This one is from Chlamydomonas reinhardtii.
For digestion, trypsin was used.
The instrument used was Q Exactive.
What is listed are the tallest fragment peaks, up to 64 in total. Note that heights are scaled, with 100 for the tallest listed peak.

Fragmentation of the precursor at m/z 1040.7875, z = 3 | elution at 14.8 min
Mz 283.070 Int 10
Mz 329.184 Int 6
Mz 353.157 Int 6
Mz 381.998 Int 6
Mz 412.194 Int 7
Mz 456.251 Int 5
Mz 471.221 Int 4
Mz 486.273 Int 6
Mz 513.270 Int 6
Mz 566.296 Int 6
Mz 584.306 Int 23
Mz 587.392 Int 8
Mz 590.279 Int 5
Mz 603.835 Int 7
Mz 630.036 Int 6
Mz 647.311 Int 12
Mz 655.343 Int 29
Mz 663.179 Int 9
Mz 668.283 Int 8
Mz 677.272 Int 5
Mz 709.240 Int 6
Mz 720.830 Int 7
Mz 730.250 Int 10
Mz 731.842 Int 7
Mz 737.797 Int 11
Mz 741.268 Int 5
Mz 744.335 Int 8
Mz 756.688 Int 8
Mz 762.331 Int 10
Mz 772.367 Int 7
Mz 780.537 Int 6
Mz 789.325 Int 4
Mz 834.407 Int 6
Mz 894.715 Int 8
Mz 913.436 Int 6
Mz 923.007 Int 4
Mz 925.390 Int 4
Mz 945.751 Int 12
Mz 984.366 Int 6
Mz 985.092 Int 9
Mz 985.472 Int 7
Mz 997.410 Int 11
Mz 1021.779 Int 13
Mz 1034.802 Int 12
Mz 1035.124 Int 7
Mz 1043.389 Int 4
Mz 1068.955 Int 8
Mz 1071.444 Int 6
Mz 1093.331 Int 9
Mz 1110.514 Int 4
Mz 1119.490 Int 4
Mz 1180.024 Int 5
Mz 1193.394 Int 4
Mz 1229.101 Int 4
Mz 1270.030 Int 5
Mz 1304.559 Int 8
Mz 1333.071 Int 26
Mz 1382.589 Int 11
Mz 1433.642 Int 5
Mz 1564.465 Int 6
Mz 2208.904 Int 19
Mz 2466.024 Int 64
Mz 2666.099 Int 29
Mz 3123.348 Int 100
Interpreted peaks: 590.279 = y_6+, 647.311 = y_7+, 762.331 = y_8+, 789.325 = y_18++, 1068.955 = y_24++, 2466.024 = y_29+, 1304.559 = y_31++, 1333.071 = y_32++, 1382.589 = y_33++, 945.751 = y_34+++, 1021.779 = y_36+++, 456.251 = b_5+, 513.270 = b_6+, 584.306 = b_7+, 655.343 = b_8+, 913.436 = b_12+, 772.367 = b_19++, 1180.024 = b_29++, 744.335 = y_8-H2O+, 566.296 = b_7-H2O+, 1110.514 = b_15-H2O+, 1034.802 = precursor-H2O+++, 1035.124 = precursor-NH3+++
Best candidate: GLDAVGAAGGGSAGSGSDREGGGASGQGDDGTEAGGR [fairly high, 90%]
Mods: none; Calculated monoisotopic mass: 3119.3372 Da; Intensity explained: 43%; Backbone bonds with an ion: 13 of 36; Source protein: CRM domain-containing protein (CHLRE_14g625901v5, A0A2K3CYB2); Residues the ladder does not order: L2-D3, G9-S12, G14-R19, E20-D29, T32-R37